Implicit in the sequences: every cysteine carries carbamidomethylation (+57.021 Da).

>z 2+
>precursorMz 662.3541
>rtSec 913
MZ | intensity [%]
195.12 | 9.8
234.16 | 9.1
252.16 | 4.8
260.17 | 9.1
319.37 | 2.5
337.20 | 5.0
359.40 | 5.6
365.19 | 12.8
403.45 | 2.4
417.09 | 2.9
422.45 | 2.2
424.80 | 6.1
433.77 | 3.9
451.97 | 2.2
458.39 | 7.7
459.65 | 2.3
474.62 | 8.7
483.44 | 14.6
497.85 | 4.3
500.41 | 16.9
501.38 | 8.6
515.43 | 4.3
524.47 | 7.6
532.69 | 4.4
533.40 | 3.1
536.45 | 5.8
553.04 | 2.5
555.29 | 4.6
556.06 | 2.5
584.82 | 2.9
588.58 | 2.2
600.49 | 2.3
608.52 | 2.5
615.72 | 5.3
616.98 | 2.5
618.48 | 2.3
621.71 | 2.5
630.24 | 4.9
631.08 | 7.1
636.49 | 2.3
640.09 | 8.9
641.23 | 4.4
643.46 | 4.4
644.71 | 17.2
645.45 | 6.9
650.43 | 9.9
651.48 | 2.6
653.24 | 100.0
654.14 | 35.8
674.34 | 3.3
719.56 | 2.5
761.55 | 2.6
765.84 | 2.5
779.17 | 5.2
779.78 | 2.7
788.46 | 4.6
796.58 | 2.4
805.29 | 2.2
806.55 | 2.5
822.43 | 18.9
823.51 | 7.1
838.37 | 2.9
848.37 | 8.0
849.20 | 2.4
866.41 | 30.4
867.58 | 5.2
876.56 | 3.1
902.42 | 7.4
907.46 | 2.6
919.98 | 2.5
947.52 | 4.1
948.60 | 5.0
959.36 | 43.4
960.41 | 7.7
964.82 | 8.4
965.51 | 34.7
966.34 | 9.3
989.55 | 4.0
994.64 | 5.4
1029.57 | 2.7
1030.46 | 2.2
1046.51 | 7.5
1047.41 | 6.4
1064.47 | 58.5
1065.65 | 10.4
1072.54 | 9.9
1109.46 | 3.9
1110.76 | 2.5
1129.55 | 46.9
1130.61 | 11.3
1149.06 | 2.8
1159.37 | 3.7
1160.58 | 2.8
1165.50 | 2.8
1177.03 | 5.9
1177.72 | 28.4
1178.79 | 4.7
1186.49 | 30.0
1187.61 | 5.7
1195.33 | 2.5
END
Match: HGGIGNNSEVVIK (confidence 99%)
Chemical formula: C56H94N18O19 | Monoisotopic mass: 1322.6943 Da | Precursor error: -0.5 ppm | Share of listed intensity explained: 62% | Backbone bonds with an ion: 11 of 12 | Precursor neutral mass: 1322.694 Da
Peak identities: b2 (195.12), b3-H2O (234.16), b3 (252.16), y2 (260.17), a4 (337.20), b4 (365.19), y4 (458.39), b10²⁺ (483.44), b7 (650.43), b7 13C (651.48), parent-H2O²⁺ (653.24), y6 (674.34), y7 (788.46), b9-H2O (848.37), b9 (866.41), b9 13C (867.58), y8 (902.42), b10-H2O (947.52), y9 (959.36), y9 13C (960.41), b10 (965.51), b10 13C (966.34), b11-H2O (1046.51), b11 (1064.47), b11 13C (1065.65), y10 (1072.54), y11 (1129.55), y11 13C (1130.61), b12 (1177.72), b12 13C (1178.79), y12 (1186.49), y12 13C (1187.61)

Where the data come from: Species listed for the study: Acetobacterium wieringae and Anaerotignum neopropionicum DSM 3847. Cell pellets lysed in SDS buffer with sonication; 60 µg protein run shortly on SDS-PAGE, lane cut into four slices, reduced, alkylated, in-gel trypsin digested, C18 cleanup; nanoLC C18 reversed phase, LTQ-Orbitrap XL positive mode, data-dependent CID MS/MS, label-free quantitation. Enzyme: trypsin. Fragment ions were generated by CID. Fragment masses are of low resolution, good to about 0.5 m/z.